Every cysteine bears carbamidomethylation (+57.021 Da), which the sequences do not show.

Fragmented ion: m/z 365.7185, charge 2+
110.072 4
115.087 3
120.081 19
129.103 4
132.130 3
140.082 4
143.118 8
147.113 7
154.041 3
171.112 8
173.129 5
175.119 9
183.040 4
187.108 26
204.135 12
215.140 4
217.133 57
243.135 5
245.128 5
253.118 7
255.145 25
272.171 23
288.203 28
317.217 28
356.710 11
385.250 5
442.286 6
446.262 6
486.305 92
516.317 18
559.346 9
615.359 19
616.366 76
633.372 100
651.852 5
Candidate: PFTLPR [very strong, 99%]
Molecular formula: C35H55N9O8
Theoretical neutral mass: 729.4174 Da
Precursor error: +7.0 ppm
Explained intensity: 57%
Measured neutral mass: 729.422 Da
Order not shown by the fragments: none
Peak annotations: 633.372 is y(5), 486.305 is y(4), 217.133 is a(2), 255.145 is y(2)-NH3, 272.171 is y(2), 120.081 is imm F, 615.359 is y(5)-H2O, 356.710 is precursor-H2O²⁺, 175.119 is y(1), 385.250 is y(3), 245.128 is b(2), 215.140 is int(TL)

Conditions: The biological source of the sample is Homo sapiens. MS/MS fragmentation: HCD.